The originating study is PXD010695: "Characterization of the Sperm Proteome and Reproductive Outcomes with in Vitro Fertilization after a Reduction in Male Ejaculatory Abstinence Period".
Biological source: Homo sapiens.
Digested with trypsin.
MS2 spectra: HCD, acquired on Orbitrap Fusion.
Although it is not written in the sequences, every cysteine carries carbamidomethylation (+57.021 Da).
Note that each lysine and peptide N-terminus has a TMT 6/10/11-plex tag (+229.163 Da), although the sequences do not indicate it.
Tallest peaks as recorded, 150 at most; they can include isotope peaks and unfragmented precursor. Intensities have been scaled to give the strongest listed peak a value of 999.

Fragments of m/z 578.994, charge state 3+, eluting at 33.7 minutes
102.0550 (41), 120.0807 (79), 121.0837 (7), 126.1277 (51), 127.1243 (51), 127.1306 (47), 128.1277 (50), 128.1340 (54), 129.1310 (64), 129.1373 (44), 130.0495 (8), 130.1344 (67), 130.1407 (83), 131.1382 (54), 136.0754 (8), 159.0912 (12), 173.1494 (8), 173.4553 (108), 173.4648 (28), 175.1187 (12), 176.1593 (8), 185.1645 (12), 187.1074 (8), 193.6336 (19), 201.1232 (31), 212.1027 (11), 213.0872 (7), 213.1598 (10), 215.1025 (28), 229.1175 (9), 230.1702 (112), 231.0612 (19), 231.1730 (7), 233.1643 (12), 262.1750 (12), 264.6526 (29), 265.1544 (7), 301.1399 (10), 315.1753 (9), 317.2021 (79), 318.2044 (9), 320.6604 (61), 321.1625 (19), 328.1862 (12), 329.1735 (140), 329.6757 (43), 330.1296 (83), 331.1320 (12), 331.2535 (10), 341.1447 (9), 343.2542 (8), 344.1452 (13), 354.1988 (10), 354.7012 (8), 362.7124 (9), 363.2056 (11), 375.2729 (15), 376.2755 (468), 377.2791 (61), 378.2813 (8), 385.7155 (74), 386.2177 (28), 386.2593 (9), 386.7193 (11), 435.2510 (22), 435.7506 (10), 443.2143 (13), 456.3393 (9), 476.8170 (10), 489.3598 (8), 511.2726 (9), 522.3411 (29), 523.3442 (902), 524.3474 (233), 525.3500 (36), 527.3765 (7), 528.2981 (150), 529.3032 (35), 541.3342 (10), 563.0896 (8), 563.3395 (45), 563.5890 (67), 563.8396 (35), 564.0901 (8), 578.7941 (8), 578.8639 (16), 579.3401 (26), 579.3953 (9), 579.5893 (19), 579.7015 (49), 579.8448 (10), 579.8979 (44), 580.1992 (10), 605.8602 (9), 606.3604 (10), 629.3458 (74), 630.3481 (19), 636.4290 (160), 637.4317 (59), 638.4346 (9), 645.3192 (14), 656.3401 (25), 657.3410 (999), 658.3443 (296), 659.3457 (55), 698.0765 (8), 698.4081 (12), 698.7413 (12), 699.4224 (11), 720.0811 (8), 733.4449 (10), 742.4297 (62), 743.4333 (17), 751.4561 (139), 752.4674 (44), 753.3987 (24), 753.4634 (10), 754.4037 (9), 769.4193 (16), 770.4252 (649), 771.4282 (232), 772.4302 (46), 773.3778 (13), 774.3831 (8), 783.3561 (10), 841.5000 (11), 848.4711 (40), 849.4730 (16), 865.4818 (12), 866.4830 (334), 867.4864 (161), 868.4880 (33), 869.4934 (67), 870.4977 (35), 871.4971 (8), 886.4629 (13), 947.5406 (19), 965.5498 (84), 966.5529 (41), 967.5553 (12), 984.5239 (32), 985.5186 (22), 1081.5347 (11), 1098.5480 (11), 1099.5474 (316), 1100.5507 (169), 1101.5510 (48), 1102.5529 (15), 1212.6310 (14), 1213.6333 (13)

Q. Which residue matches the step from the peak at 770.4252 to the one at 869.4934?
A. Measured gap 99.0682 versus residue mass 99.0684: a match to valine (V).

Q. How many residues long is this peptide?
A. Length: 11 residues.

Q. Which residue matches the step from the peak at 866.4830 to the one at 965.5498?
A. The observed gap, 99.0668, agrees with the residue mass of valine (V), 99.0684.

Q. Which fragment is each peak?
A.
ion	m/z
y1	376.2755
y2	523.3442
y2²⁺	262.1750
y3	636.4290
y4	751.4561
y5	866.4830
y6	965.5498
b1	317.2021
b3	528.2981
b4	657.3410
b5	770.4252
b6	869.4934
b7	984.5239
b8	1099.5474
b9	1212.6310
y4-H2O	733.4449
y5-H2O	848.4711
y6-H2O	947.5406
b3-NH3	511.2726
b5-NH3	753.3987
b8-H2O	1081.5347
a2	386.2593
a4	629.3458
a5	742.4297
a6	841.5000
LV-CO internal	185.1645
VD-CO internal	187.1074
DL-CO internal	201.1232
PN internal	212.1027
LV internal	213.1598
VD internal	215.1025
DL internal	229.1175
DD internal	231.0612
LVD internal	328.1862
VDD internal	330.1296
PNE internal	341.1447
DDL internal	344.1452
LVDD internal	443.2143
imm(E)	102.0550
imm(F)	120.0807
tag ion	230.1702
tag reporter	126.1277
tag reporter	127.1243
tag reporter	127.1306
tag reporter	128.1277
tag reporter	128.1340
tag reporter	129.1310
tag reporter	129.1373
tag reporter	130.1344
tag reporter	130.1407
tag reporter	131.1382
imm(F) 13C	121.0837
tag ion 13C	231.1730
b1 13C	318.2044
VDD internal 13C	331.1320
y1 13C	377.2791
y1 13C2	378.2813
y2 13C	524.3474
y2 13C2	525.3500
b3 13C	529.3032
a4 13C	630.3481
y3 13C	637.4317
y3 13C2	638.4346
b4 13C	658.3443
b4 13C2	659.3457
a5 13C	743.4333
b5-NH3 13C	754.4037
b5 13C	771.4282
b5 13C2	772.4302
y5-H2O 13C	849.4730
y5 13C	867.4864
y5 13C2	868.4880
b6 13C	870.4977
b6 13C2	871.4971
y6 13C	966.5529
y6 13C2	967.5553
b7 13C	985.5186
b8 13C	1100.5507
b8 13C2	1101.5510
b8 13C3	1102.5529
b9 13C	1213.6333

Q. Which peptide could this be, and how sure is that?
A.
- SPNELVDDLFK - 99%